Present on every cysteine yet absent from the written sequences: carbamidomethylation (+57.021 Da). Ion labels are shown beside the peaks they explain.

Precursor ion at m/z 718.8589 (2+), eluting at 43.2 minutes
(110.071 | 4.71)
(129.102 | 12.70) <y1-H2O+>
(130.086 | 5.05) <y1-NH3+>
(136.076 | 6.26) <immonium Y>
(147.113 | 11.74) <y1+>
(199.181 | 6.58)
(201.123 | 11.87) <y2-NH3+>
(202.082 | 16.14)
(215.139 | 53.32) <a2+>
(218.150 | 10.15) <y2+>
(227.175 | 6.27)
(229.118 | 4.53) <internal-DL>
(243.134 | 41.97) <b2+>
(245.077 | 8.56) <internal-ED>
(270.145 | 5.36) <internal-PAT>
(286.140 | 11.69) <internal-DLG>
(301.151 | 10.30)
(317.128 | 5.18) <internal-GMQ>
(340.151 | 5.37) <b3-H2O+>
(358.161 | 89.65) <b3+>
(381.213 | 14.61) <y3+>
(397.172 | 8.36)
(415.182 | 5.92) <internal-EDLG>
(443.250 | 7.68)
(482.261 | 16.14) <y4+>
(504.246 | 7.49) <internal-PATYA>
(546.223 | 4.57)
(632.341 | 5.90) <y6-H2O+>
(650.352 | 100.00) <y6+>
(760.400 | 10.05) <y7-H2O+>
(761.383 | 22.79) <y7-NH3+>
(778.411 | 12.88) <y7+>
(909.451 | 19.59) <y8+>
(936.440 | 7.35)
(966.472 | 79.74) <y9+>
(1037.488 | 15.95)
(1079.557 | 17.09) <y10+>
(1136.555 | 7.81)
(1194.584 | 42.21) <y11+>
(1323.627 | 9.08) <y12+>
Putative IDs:
  IEDLGMQPATYAK - 0.99
PTMs: none; Monoisotopic mass: 1435.7017 Da; Backbone bonds with an ion: 11 of 12; Protein match: Type II secretion system protein E (SMUL_1489, A0AA86ALP8); Position in protein: 333-345; Species: Sulfurospirillum multivorans; Precursor neutral mass: 1435.703 Da

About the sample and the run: Organisms in this study: Sulfurospirillum multivorans and Sulfurospirillum cavolei NBRC 109482. Conditions of this sample: material: cells; extract: crude extract, short SDS gel cleanup. The peptides result from digestion with trypsin. Fragment spectra were generated by HCD and measured on Orbitrap Fusion.